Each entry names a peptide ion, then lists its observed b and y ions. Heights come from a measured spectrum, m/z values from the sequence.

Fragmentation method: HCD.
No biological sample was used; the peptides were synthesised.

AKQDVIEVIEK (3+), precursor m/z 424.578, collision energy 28
147.113:15 = y1
200.139:6 = b2
222.116:6 = b4 2+
244.658:4 = y4 2+
271.650:5 = b5 2+
276.155:33 = y2
328.198:5 = b3
365.721:7 = y6 2+
389.239:37 = y3
392.714:1 = b7 2+
443.225:34 = b4
488.308:45 = y4
542.293:87 = b5
600.845:1 = y10 2+
617.350:100 = y5
655.377:13 = b6
730.435:26 = y6
784.420:8 = b7
883.488:1 = b8

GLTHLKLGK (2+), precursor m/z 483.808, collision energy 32
147.113:24 = y1
171.113:40 = b2
204.134:49 = y2
223.160:4 = y4 2+
272.160:10 = b3
317.218:36 = y3
348.232:68 = y6 2+
398.756:100 = y7 2+
409.219:26 = b4
410.756:4 = b8 2+
445.313:38 = y4
455.298:10 = y8 2+
522.303:34 = b5
558.397:69 = y5
650.398:21 = b6
695.456:54 = y6
763.482:16 = b7
796.504:44 = y7
820.504:12 = b8

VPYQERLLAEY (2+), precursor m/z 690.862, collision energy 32
182.081:46 = y1
197.128:41 = b2
311.124:8 = y2
360.192:4 = b3
382.161:7 = y3
387.201:3 = b6 2+
443.743:4 = b7 2+
488.250:4 = b4
500.285:6 = b8 2+
535.803:7 = b9 2+
600.325:10 = b10 2+
641.327:44 = y10 2+
764.430:13 = y6
773.394:7 = b6
886.478:7 = b7
893.473:30 = y7
999.562:15 = b8
1021.531:70 = y8
1070.599:19 = b9
1184.595:100 = y9
1199.642:14 = b10
1281.647:44 = y10

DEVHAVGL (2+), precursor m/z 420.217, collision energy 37
132.102:94 = y1
189.123:55 = y2
241.106:3 = b4 2+
245.077:28 = b2
344.145:5 = b3
481.204:100 = b4
496.288:5 = y5
552.241:50 = b5
595.356:1 = y6
651.310:4 = b6
708.331:3 = b7

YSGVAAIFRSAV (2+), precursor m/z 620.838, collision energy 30
118.086:2 = y1
189.123:2 = y2
251.103:18 = b2
308.124:20 = b3
407.193:9 = b4
432.257:7 = y4
478.230:5 = b5
549.267:4 = b6
562.298:1 = b11 2+
579.325:29 = y5
692.409:29 = y6
763.446:50 = y7
834.483:100 = y8
933.552:7 = y9
965.520:2 = b9
990.573:30 = y10
1077.605:13 = y11

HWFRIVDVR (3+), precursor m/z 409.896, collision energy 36
175.119:24 = y1
274.187:100 = y2
314.161:5 = b4 2+
324.146:8 = b2
389.214:3 = y3
452.772:2 = y7 2+
471.214:1 = b3
477.751:4 = b7 2+
488.283:3 = y4
545.811:5 = y8 2+
601.367:5 = y5

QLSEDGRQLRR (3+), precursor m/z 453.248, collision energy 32
175.119:71 = y1
242.150:8 = b2
286.685:1 = y4 2+
364.736:1 = y5 2+
393.246:94 = y6 2+
444.304:1 = y3
450.760:20 = y7 2+
515.281:10 = y8 2+
558.797:100 = y9 2+
572.363:3 = y4
592.313:9 = b10 2+
615.339:23 = y10 2+
786.374:3 = b7
1027.517:3 = b9

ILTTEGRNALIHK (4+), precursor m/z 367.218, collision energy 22
147.113:18 = y1
227.175:21 = b2
284.172:7 = y2
380.216:7 = y10 3+
397.256:11 = y3
413.898:39 = y11 3+
451.593:11 = y12 3+
454.775:21 = y8 2+
519.296:79 = y9 2+
569.820:100 = y10 2+
620.344:43 = y11 2+

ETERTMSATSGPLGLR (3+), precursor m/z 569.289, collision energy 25
175.119:5 = y1
231.098:2 = b2
278.184:46 = y5 2+
288.203:1 = y2
306.695:19 = y6 2+
345.224:20 = y3
350.211:13 = y7 2+
400.735:17 = y8 2+
418.184:3 = b7 2+
436.253:2 = y9 2+
453.703:6 = b8 2+
458.309:12 = y4
504.227:14 = b9 2+
516.241:8 = b4
555.361:92 = y5
576.253:1 = b11 2+
612.383:91 = y6
617.289:2 = b5
699.415:100 = y7
738.385:9 = y14 2+
748.329:12 = b6
788.909:2 = y15 2+
800.462:35 = y8
835.361:11 = b7
871.500:10 = y9
906.399:38 = b8
958.532:9 = y10
1007.446:15 = b9
1094.478:7 = b10
1151.500:11 = b11

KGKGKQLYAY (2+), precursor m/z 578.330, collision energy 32
182.081:80 = y1
186.124:17 = b2
253.118:66 = y2
314.219:16 = b3
370.742:15 = b7 2+
371.240:11 = b4
416.182:7 = y3
452.274:68 = b8 2+
485.771:5 = y8 2+
487.793:100 = b9 2+
499.335:12 = b5
514.282:6 = y9 2+
627.394:16 = b6
740.478:49 = b7
842.441:10 = y7
903.541:49 = b8
970.536:11 = y8
974.578:19 = b9
1027.557:25 = y9

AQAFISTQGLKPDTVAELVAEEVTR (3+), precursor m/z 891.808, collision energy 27
175.119:8 = y1
200.103:70 = b2
271.140:53 = b3
276.167:9 = y2
375.235:9 = y3
418.208:28 = b4
504.278:21 = y4
523.280:2 = y9 2+
531.293:20 = b5
618.325:4 = b6
633.320:39 = y5
704.357:100 = y6
719.372:5 = b7
729.883:3 = b14 2+
764.896:13 = y14 2+
779.417:4 = b15 2+
803.426:80 = y7
814.936:5 = b16 2+
828.944:25 = y15 2+
847.431:8 = b8
879.457:23 = b17 2+
885.486:4 = y16 2+
904.452:7 = b9
913.997:22 = y17 2+
916.510:35 = y8
935.999:11 = b18 2+
978.026:9 = y18 2+
985.533:4 = b19 2+
1017.536:14 = b10
1021.052:8 = b20 2+
1028.550:22 = y19 2+
1045.552:30 = y9
1072.066:92 = y20 2+
1116.589:39 = y10
1128.608:55 = y21 2+
1145.631:8 = b11
1150.094:1 = b22 2+
1202.142:47 = y22 2+
1215.658:5 = y11
1237.661:80 = y23 2+
1316.706:7 = y12
1458.759:2 = b14
1528.785:25 = y14
1557.827:4 = b15
1656.880:2 = y15
1757.907:2 = b17

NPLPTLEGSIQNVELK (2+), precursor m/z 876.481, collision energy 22
147.113:2 = y1
212.103:23 = b2
260.197:5 = y2
325.187:68 = b3
389.239:7 = y3
422.240:2 = b4
488.308:2 = y4
523.287:2 = b5
602.351:4 = y5
636.372:6 = b6
714.391:34 = y13 2+
730.409:4 = y6
765.414:7 = b7
770.933:41 = y14 2+
819.459:14 = y15 2+
822.436:2 = b8
843.493:3 = y7
909.468:2 = b9
930.525:3 = y8
987.547:16 = y9
1022.552:2 = b10
1116.589:12 = y10
1150.610:2 = b11
1229.674:4 = y11
1264.653:1 = b12
1330.721:4 = y12
1363.722:4 = b13
1427.774:100 = y13
1492.764:3 = b14
1540.858:3 = y14
1605.848:1 = b15

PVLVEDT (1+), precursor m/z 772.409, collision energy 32
120.066:3 = y1
197.128:82 = b2
235.092:4 = y2
310.213:100 = b3
364.135:5 = y3
409.281:22 = b4
463.203:3 = y4
538.324:8 = b5
576.288:2 = y5
653.350:7 = b6

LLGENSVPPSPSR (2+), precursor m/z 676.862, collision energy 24
227.175:4 = b2
284.197:1 = b3
359.204:4 = y3
413.239:3 = b4
527.282:2 = b5
543.289:3 = y5
614.314:2 = b6
620.320:1 = y12 2+
640.341:100 = y6
713.383:13 = b7
739.410:4 = y7
826.442:4 = y8
940.485:5 = y9
1126.549:8 = y11